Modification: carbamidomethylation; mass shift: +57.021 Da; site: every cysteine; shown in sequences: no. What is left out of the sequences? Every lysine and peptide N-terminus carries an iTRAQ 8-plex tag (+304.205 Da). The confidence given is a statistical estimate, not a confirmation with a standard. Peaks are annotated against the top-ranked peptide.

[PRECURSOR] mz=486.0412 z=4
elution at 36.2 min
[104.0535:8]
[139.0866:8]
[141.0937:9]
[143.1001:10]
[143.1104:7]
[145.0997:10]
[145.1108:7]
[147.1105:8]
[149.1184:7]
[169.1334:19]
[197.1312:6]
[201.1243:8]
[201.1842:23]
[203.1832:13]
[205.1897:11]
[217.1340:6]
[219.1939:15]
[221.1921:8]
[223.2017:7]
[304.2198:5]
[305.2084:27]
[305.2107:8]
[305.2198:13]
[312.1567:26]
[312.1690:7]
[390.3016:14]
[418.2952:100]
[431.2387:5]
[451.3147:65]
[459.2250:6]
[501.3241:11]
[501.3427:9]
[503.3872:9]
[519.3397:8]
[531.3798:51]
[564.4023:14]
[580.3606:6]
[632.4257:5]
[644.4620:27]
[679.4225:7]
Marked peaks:
| m/z | ion |
|---|---|
| 451.31 | y1 +K |
| 580.36 | y2 +E |
| 418.30 | b1 +I |
| 519.34 | b2 +T |
| 632.43 | b3 +L |
| 501.34 | b2-H2O |
| 390.30 | a1 |
| 312.16 | PVD internal |
| 459.23 | PVDF internal |
| 305.21 | intact tag |
Shortlist:
  ITLPVDFVTAEK	good
Share of listed intensity explained: 40%; Bonds covered: 5 of 11; Species: Felis catus; Precursor neutral mass: 1940.136 Da

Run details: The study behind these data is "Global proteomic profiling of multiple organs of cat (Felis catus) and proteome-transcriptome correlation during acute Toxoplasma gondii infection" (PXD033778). This sample is of Felis catus origin. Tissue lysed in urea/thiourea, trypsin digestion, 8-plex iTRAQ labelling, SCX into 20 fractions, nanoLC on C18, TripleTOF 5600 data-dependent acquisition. Conditions of this sample: time: 7 days post-infection. The enzyme used for digestion was trypsin. The spectra were recorded on TripleTOF 5600.